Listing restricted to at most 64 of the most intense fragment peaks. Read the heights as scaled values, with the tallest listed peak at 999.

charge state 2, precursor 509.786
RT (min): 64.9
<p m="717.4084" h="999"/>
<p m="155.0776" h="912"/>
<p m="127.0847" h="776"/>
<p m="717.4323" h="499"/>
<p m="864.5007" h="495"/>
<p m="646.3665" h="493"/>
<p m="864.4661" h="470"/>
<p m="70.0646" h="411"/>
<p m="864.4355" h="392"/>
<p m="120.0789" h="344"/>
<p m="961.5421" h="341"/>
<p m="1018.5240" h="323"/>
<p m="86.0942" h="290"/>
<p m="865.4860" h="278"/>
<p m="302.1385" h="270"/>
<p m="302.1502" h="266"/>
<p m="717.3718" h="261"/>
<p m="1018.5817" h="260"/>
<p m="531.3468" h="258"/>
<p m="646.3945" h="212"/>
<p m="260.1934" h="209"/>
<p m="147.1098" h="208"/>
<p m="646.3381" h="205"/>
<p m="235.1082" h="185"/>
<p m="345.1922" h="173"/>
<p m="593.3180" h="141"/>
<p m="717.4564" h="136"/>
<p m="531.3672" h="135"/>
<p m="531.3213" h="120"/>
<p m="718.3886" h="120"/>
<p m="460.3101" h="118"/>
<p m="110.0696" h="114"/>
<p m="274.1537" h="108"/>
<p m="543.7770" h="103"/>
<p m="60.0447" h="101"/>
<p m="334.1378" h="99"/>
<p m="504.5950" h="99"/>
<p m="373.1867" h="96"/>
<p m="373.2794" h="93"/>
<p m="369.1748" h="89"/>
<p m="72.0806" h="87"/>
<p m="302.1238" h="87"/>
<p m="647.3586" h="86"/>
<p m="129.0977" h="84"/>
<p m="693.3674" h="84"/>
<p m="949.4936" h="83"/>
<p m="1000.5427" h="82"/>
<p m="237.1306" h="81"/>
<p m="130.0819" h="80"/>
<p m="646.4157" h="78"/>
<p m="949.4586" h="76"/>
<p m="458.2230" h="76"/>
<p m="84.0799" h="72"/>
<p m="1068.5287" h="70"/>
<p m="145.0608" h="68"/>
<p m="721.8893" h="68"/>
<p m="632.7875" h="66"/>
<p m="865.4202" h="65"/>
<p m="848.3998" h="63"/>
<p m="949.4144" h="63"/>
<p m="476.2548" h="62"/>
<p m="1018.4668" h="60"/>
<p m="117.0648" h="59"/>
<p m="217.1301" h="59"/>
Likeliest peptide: GPFADASLLK - 0.99
Elemental formula: C47H75N11O14
Backbone bonds with an ion: 9 of 9
Observed mass: 1017.557 Da
Stretches of unproven order: none
Fragment assignments: 147.11 y1; 260.19 y2; 373.28 y3; 460.31 y4; 531.35 y5; 646.37 y6; 717.41 y7; 864.47 y8; 961.54 y9; 155.08 b2; 302.15 b3; 373.19 b4; 130.08 y1-NH3; 127.08 a2; 274.15 a3; 345.19 a4; 334.14 internal FAD; 60.04 Imm-S; 70.06 Imm-P; 84.08 Imm-K-NH3; 86.09 Imm-L/I; 120.08 Imm-F; 647.36 y6 isotope

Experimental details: Conditions of this sample: organism: Lactobacillus reuteri; strain: ATCC 23272; material: cell pellet; time: 60 h growth; medium: MRS broth, anaerobic. Proteolysis was carried out with trypsin. Source instrument: TripleTOF 5600.